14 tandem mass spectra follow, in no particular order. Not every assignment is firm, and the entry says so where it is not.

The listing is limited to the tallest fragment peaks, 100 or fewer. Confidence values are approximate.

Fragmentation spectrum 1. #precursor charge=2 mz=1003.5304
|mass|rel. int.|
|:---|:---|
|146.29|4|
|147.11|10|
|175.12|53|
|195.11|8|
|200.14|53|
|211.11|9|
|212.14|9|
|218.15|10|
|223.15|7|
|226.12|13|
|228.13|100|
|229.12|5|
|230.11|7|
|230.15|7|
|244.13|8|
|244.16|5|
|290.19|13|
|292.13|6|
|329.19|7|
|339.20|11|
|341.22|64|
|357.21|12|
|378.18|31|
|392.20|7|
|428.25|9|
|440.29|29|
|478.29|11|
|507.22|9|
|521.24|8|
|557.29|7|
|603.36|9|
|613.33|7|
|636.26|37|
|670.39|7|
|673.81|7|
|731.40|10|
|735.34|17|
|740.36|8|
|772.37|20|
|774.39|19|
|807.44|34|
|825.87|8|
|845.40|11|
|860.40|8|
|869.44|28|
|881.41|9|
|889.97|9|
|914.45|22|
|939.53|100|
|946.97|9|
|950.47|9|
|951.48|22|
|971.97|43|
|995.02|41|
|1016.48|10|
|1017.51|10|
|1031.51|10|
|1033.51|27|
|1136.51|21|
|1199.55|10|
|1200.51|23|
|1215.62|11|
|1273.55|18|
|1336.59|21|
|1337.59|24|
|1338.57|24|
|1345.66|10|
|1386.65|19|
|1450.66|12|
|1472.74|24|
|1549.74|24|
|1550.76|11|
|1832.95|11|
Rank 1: (cam)-GLIVYQLENQPSEFRR (moderate)
Fragment assignments:
175.12 y1
200.14 a2
228.13 b2
341.22 b3
440.29 b4
478.29 y3
603.36 b5
731.40 b6
774.39 y6-NH3
889.97 y14++
995.02 prec-NH3++
1016.48 y8-NH3
1033.51 y8
1215.62 b10
1386.65 y11-NH3
1549.74 y12-NH3

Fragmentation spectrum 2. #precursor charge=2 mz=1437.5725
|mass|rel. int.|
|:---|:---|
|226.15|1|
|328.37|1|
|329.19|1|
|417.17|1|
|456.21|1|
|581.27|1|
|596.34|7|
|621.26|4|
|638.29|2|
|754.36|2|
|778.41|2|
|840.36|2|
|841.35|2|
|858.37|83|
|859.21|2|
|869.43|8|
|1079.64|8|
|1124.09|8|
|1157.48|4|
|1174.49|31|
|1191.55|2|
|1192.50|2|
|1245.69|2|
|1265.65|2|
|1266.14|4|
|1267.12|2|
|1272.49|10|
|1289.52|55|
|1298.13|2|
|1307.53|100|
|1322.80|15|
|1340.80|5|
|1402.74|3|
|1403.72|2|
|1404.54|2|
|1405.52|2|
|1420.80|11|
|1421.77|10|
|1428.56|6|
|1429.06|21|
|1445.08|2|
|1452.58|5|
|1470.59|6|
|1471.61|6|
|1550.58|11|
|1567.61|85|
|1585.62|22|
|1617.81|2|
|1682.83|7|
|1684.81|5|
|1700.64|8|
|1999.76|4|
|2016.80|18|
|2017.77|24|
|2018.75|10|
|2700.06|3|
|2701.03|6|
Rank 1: RGAYGGGYGGYDDYN(deam)GYNDGYGFGSDR (strong)
Chemical formula: C125H160N34O46 | Share of listed intensity explained: 77%
Fragment assignments:
417.17 y4-NH3
581.27 y5
621.26 y6-NH3
638.29 y6
840.36 y8-H2O
841.35 y8-NH3
858.37 y8
1157.48 b12-NH3
1174.49 b12
1272.49 b13-NH3
1289.52 b13
1307.53 y12
1404.54 y13-H2O
1405.52 y13-NH3
1428.56 prec-H2O++
1429.06 prec-NH3++
1452.58 b14
1550.58 b15-NH3
1567.61 b15
1585.62 y14
1700.64 y15
1999.76 b19-NH3
2017.77 y18-H2O
2018.75 y18-NH3
2701.03 y26-NH3

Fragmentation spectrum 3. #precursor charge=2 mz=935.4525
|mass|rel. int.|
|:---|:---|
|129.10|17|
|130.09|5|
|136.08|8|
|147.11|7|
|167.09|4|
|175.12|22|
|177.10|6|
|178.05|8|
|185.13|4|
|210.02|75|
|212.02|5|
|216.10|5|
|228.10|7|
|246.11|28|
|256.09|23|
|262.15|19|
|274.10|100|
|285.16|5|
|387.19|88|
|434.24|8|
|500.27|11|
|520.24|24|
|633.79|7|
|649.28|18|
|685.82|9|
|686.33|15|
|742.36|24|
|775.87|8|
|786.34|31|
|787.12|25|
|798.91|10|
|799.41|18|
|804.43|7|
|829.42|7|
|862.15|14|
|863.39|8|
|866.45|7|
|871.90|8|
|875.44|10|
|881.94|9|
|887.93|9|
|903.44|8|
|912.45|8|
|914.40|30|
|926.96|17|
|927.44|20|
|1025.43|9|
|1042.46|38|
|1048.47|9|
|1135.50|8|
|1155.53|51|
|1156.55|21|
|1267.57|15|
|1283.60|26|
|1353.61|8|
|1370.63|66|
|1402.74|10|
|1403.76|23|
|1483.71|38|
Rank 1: (cam)-SELLSQLQQHEEESR (moderate); SE(cam)LLSQLQQHEEESR (very weak)
Fragment assignments, taking the likeliest candidate:
175.12 y1
216.10 int SQ
246.11 a2
256.09 b2-H2O
262.15 y2
274.10 b2
387.19 b3
500.27 b4
520.24 y4
633.79 y10-NH3++
649.28 y5
685.82 y11++
742.36 y12++
786.34 y6
798.91 y13++
799.41 y13++ isotope
914.40 y7
1025.43 y8-NH3
1042.46 y8
1155.53 y9
1283.60 y10
1353.61 y11-NH3
1370.63 y11
1483.71 y12

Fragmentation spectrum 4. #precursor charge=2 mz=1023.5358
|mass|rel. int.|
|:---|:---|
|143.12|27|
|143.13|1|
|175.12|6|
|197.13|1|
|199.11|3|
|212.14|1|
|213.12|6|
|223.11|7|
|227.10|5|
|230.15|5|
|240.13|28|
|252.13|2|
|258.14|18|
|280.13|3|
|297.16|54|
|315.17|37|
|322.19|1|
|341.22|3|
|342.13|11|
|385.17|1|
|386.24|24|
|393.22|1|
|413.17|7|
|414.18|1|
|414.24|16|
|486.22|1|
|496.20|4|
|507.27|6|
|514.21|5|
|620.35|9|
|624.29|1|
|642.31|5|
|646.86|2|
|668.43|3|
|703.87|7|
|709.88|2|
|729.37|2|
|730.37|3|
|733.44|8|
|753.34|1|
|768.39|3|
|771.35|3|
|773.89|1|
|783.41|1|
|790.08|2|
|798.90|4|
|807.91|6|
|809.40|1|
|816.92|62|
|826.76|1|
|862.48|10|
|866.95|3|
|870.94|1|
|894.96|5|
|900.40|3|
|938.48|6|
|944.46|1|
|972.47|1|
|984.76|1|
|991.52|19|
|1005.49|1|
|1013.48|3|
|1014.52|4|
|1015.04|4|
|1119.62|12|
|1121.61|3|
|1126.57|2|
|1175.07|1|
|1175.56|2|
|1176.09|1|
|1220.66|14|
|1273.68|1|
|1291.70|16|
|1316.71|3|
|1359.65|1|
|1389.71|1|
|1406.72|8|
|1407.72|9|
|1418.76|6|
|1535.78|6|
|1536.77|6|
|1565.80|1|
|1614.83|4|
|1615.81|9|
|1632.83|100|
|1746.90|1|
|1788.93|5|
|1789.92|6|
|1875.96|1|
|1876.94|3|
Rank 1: (cam)-LSGVPEDATKEEILNAFR (strong)
Chemical formula: C89H144N24O31 | Share of listed intensity explained: 84%
Fragment assignments:
143.12 a1
175.12 y1
197.13 int VP
199.11 int PE-CO
227.10 int PE
230.15 a2
240.13 b2-H2O
258.14 b2
297.16 b3-H2O
315.17 b3
322.19 y2
341.22 int ILN
342.13 int PED
386.24 a4
393.22 y3
413.17 int PEDA
414.24 b4
507.27 y4
514.21 int PEDAT
620.35 y5
642.31 int PEDATK
703.87 y12++
733.44 y6
768.39 y13++
807.91 y14-H2O++
816.92 y14++
862.48 y7
894.96 y16++
938.48 y17++
991.52 y8
1014.52 prec-H2O++
1119.62 y9
1220.66 y10
1273.68 y11-H2O
1291.70 y11
1389.71 y12-NH3
1406.72 y12
1407.72 y12 isotope
1535.78 y13
1615.81 y14-NH3
1632.83 y14
1788.93 y16
1789.92 y16 isotope
1875.96 y17

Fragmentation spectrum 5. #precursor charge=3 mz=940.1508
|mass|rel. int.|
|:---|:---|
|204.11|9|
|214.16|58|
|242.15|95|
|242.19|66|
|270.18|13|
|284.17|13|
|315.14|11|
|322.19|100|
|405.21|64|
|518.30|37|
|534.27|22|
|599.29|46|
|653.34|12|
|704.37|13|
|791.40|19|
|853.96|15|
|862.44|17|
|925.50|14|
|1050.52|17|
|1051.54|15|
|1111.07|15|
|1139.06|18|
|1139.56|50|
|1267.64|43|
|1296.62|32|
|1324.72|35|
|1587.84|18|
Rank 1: (cam)-LAYLLQQTDEYVANLTNLVWEHK (weak)
Fragment assignments:
214.16 a2
242.15 b2
284.17 y2
405.21 b3
518.30 b4
599.29 y4
925.50 y7
1324.72 y11

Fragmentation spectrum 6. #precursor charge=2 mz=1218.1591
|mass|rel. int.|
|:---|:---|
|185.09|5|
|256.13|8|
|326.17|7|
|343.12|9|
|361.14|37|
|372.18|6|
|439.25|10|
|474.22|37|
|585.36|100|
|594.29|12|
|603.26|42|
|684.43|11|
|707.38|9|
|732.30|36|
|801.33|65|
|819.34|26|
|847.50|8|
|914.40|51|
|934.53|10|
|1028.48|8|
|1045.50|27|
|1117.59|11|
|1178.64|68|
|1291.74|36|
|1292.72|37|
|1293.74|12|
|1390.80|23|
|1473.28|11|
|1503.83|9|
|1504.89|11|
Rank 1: (cam)-SSELEESLLVLPFSYVPDILK (moderate)
Fragment assignments:
326.17 int PDI
343.12 b3-H2O
361.14 b3
372.18 int ELE
439.25 int PDIL
474.22 b4
585.36 y5
594.29 int PFSYV
603.26 b5
684.43 y6
732.30 b6
801.33 b7-H2O
819.34 b7
847.50 y7
914.40 b8-H2O
934.53 y8
1045.50 b9
1178.64 y10
1291.74 y11
1390.80 y12

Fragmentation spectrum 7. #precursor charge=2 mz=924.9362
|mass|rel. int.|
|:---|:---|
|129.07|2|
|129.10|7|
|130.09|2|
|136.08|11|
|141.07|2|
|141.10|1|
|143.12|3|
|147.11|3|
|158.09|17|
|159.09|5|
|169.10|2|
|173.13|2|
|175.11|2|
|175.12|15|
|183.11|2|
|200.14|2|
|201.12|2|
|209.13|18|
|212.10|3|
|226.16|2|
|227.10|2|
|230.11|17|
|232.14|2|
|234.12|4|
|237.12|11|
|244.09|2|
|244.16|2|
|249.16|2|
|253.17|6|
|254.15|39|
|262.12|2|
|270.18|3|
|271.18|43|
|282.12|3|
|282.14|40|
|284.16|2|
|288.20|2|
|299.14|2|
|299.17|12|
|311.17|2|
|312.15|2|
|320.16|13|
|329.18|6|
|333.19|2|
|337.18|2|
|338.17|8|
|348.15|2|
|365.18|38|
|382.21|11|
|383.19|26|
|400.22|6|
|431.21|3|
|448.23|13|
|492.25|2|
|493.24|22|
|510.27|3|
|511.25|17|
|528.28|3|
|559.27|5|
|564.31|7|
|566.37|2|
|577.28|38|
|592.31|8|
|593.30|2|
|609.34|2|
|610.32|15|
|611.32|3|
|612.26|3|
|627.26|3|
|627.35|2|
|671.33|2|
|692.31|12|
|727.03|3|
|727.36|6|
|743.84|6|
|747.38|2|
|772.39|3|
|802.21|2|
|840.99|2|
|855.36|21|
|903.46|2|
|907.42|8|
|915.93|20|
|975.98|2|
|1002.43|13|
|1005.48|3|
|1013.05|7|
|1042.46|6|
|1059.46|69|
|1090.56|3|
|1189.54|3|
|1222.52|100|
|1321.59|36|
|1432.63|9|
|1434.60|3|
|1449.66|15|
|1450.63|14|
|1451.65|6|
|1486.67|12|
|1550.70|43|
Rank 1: no confident match

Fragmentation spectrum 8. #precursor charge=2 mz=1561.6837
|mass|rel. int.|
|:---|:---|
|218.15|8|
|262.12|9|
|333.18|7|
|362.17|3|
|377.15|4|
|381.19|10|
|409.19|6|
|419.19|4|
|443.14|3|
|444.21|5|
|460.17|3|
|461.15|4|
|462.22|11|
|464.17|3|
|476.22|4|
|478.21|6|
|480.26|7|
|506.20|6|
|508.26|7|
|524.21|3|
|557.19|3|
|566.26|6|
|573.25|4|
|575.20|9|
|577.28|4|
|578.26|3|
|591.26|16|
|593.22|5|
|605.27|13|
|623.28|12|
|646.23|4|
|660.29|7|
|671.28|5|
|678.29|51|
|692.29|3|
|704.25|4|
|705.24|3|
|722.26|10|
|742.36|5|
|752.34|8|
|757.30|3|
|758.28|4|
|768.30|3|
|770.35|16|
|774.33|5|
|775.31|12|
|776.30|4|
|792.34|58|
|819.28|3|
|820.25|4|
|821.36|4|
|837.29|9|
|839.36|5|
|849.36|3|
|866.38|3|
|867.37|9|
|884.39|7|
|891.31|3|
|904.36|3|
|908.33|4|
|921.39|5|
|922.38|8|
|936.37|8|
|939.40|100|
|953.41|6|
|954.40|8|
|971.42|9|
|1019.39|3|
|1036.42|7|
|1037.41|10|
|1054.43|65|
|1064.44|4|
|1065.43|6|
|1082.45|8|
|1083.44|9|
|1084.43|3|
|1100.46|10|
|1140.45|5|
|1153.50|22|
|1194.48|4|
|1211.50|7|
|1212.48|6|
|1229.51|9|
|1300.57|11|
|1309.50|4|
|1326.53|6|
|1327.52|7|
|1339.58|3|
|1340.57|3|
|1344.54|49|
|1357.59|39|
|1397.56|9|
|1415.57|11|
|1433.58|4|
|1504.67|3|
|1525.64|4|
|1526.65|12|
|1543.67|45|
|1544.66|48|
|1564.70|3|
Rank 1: GFGFVDFNSEEDAKAAKEAMEDGEIDGN(deam)K selected as M+1 (moderate); GFGFVDFNSEEDAKAAKEAMEDGEIDGNK selected as M+2 (very weak)
Fragment assignments, taking the likeliest candidate:
262.12 b3
362.17 int FVD
377.15 int DFN
381.19 a4
409.19 b4
419.19 int GFVD
444.21 int EDAK
461.15 int SEED
476.22 int VDFN
480.26 a5
508.26 b5
605.27 b6-H2O
623.28 b6
742.36 a7
752.34 b7-H2O
770.35 b7
866.38 b8-H2O
867.37 b8-NH3
884.39 b8
953.41 b9-H2O
954.40 b9-NH3
971.42 b9
1082.45 b10-H2O
1083.44 b10-NH3
1100.46 b10
1211.50 b11-H2O
1212.48 b11-NH3
1229.51 b11
1326.53 b12-H2O
1327.52 b12-NH3
1344.54 b12
1397.56 b13-H2O
1415.57 b13
1526.65 b14-NH3
1543.67 b14

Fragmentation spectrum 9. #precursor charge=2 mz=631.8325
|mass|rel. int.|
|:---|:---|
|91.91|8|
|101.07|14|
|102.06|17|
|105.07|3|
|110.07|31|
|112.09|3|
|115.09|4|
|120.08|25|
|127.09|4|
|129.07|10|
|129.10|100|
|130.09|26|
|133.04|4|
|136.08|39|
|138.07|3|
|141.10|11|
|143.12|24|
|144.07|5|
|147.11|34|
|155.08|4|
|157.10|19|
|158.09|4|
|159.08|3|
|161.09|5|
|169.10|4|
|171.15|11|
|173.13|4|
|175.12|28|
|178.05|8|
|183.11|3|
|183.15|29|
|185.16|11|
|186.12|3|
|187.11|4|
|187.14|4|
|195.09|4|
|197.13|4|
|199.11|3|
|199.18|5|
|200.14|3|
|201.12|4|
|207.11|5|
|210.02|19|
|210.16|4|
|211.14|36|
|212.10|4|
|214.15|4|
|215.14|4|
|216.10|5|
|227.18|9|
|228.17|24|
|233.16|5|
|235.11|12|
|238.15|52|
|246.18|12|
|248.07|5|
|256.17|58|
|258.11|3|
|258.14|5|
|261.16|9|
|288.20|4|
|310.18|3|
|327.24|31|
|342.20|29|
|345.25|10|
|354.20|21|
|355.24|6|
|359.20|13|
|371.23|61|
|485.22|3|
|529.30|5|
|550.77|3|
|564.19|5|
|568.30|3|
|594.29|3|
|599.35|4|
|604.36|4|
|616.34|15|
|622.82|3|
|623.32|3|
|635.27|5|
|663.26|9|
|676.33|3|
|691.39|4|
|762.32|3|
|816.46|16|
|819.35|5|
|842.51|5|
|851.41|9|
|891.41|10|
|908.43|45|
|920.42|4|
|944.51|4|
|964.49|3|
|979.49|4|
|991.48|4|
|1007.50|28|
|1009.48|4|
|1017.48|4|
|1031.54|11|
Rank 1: (fo)-KVVGC(cam)SC(cam)VVVK (moderate); K(fo)VVGC(cam)SC(cam)VVVK (very weak)
Fragment assignments, taking the likeliest candidate:
129.10 a1
130.09 y1-NH3
133.04 imm. C(cam)
147.11 y1
157.10 b1
228.17 a2
238.15 b2-H2O
246.18 y2
248.07 int C(cam)S
256.17 b2
327.24 a3
345.25 y3
355.24 b3
604.36 y5
622.82 prec-H2O++
623.32 prec-NH3++
691.39 y6
819.35 b7
851.41 y7
891.41 y8-NH3
908.43 y8
1007.50 y9
1017.48 b9

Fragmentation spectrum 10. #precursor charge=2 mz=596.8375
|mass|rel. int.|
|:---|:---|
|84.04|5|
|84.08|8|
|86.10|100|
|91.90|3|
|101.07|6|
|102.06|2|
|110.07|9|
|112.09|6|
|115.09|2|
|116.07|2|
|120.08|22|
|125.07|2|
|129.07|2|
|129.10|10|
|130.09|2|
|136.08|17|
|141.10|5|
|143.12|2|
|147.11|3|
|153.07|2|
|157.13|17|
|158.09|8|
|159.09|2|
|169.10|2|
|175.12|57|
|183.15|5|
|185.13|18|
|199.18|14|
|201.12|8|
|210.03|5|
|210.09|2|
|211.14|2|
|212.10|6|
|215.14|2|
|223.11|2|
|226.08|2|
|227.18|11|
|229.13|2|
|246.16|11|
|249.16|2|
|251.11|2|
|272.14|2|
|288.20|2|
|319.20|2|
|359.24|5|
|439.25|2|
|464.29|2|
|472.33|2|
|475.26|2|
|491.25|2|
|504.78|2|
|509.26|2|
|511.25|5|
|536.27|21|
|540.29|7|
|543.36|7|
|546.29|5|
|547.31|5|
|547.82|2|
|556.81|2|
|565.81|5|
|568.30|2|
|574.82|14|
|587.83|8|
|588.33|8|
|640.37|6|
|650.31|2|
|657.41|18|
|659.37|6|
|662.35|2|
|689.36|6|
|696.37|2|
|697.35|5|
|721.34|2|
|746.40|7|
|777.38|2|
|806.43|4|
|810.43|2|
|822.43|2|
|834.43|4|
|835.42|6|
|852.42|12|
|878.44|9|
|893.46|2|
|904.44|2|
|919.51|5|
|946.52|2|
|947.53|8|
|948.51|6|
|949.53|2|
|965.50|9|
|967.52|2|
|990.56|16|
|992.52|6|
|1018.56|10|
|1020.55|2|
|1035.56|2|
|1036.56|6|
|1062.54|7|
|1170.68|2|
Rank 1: IALTDNALIAR + a sodium ion in place of a proton (+21.982 Da) (site open) (strong)
Fragment assignments:
86.10 imm. L/I
112.09 imm. R-NH3
157.13 a2
158.09 y1-NH3
175.12 y1
185.13 b2
199.18 int LI-CO
215.14 int LT
227.18 int LI
229.13 y2-NH3
246.16 y2
359.24 y3
472.33 y4
504.78 y9++
536.27 b5
540.29 y10++
543.36 y5
587.83 prec-H2O++
588.33 prec-NH3++
640.37 y6-NH3
650.31 b6
657.41 y6
721.34 b7
777.38 y7-NH3
806.43 a8
834.43 b8
878.44 y8-NH3
990.56 a10
1018.56 b10

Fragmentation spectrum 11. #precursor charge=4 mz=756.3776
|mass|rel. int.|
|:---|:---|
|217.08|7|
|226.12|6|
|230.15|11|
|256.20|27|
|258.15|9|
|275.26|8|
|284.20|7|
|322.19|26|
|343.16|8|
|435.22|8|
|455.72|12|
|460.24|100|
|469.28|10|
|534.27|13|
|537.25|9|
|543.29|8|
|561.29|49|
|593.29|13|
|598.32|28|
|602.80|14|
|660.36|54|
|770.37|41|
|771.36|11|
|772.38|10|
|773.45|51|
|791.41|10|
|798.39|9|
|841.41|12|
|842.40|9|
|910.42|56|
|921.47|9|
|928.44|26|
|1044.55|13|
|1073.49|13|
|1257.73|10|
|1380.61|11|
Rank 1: (cam)-ILGQEGDASYLASEISTWDGVIVTPSEK (weak)
Fragment assignments:
217.08 int SE
256.20 a2
258.15 y2-H2O
284.20 b2
435.22 int ASYL
460.24 y4
469.28 b4
543.29 y5-H2O
561.29 y5
598.32 b5
660.36 y6
770.37 b7
773.45 y7
841.41 b8
910.42 b9-H2O
928.44 b9
1044.55 y10
1073.49 b10-H2O

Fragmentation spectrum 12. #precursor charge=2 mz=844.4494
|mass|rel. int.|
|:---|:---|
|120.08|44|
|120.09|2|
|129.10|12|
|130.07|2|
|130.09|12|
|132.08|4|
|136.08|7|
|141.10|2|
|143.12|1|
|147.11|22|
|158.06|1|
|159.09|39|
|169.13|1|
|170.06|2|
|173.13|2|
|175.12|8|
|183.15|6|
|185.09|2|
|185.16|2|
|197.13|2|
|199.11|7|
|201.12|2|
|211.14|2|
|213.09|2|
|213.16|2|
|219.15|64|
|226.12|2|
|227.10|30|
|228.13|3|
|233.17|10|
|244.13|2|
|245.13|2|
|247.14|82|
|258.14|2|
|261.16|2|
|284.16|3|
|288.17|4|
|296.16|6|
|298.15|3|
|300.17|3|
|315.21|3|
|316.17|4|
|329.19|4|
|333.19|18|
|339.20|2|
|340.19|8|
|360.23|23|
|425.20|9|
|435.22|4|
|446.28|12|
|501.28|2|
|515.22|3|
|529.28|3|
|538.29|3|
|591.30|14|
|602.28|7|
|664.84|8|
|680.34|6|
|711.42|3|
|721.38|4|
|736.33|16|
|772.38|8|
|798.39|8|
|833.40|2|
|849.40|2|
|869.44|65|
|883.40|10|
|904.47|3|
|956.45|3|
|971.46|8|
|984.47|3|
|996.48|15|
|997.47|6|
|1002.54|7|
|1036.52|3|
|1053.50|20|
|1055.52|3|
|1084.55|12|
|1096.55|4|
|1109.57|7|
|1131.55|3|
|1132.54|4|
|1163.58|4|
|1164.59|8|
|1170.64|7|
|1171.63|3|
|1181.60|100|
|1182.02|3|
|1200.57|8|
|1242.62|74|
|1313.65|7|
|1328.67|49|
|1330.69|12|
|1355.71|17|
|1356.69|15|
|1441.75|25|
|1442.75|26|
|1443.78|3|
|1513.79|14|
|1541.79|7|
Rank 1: FVIFPIQYPDIWK and a sodium ion in place of a proton (+21.982 Da), position not fixed by the fragments (strong)
Fragment assignments:
120.08 imm. F
129.10 y1-H2O
130.09 y1-NH3
136.08 imm. Y
147.11 y1
159.09 imm. W
183.15 int PI-CO
185.16 int VI-CO
211.14 int PI
213.16 int VI
219.15 a2
233.17 int IF-CO
245.13 int FP
247.14 b2
261.16 int IF
300.17 int IW
316.17 y2-NH3
333.19 y2
339.20 int PIQ
360.23 b3
446.28 y3
591.30 y9++
664.84 y10++
680.34 y5
721.38 y11++
736.33 int PIQYPD(na)
971.46 y7
1084.55 y8
1163.58 y9-H2O
1181.60 y9
1242.62 b10
1328.67 y10
1355.71 b11
1441.75 y11
1442.75 y11 isotope
1513.79 a12
1541.79 b12

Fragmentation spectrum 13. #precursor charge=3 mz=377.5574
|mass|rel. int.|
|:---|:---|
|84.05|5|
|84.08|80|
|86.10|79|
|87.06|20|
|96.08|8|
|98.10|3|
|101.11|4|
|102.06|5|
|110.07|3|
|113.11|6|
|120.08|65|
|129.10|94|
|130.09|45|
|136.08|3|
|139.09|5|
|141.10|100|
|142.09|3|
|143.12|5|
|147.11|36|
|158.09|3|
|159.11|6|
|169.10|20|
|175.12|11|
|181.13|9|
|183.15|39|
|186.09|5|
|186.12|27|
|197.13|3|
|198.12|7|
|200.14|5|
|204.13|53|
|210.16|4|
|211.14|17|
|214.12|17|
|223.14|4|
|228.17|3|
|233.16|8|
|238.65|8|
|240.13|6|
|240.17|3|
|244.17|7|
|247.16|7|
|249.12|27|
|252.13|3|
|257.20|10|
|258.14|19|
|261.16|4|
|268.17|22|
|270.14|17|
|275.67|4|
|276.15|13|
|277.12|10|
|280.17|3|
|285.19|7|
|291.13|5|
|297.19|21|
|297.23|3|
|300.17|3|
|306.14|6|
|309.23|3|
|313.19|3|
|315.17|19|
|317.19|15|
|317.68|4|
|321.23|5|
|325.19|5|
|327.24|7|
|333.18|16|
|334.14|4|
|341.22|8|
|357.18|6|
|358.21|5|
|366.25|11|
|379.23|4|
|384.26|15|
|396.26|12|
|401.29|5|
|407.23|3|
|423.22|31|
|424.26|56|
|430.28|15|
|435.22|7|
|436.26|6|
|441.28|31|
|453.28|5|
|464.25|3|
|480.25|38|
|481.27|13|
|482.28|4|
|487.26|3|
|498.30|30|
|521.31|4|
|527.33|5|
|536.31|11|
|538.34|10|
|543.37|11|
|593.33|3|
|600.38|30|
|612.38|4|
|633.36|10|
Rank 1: K(cam)VVNPLFEK (weak); (cam)-KVVNPLFEK (weak)
Fragment assignments, taking the likeliest candidate:
84.05 imm. E-H2O
84.08 imm. K-NH3
86.10 imm. L/I
87.06 imm. N
101.11 imm. K
102.06 imm. E
120.08 imm. F
129.10 y1-H2O
130.09 y1-NH3
147.11 y1
257.20 a2
258.14 y2-H2O
268.17 b2-NH3
276.15 y2
285.19 b2
313.19 int VVN
325.19 int NPL
358.21 int PLF
366.25 b3-H2O
384.26 b3
423.22 y3
424.26 int VNPL
487.26 int PLFE
498.30 b4
536.31 y4
633.36 y5

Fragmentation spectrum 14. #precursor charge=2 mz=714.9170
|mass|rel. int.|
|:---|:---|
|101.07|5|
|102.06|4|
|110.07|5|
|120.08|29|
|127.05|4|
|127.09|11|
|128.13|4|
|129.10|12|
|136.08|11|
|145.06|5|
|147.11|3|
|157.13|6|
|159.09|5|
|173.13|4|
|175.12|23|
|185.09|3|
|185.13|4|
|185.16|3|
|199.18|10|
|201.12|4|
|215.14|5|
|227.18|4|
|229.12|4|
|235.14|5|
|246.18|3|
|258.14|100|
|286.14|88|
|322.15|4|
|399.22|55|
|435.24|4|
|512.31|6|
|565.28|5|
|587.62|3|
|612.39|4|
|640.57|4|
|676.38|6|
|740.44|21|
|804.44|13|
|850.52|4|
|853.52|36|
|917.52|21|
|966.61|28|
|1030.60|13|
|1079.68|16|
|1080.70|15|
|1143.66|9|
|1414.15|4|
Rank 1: (cam)-DLLILQQLLM(ox)R (weak); D(cam)LLILQQLLM(ox)R (very weak)
Fragment assignments, taking the likeliest candidate:
101.07 imm. Q
145.06 a1
175.12 y1
199.18 int LL-CO
227.18 int LL
258.14 a2
286.14 b2
322.15 y2
399.22 b3
435.24 y3
512.31 b4
676.38 y5
740.44 y6-CH4SO
804.44 y6
853.52 y7-CH4SO
917.52 y7
966.61 y8-CH4SO
1030.60 y8

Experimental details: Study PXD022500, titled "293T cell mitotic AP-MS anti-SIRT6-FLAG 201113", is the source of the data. This sample is of Homo sapiens origin. Experimental condition: strain: HEK293T; material: cells; treatment: paclitaxel (mitotic arrest); time: mitosis; medium: DMEM with 10% fetal bovine serum; extract: anti-FLAG immunoprecipitation, in-gel digest. The protein sample was treated with trypsin for digestion. Which instrument and fragmentation? Q Exactive HF and HCD.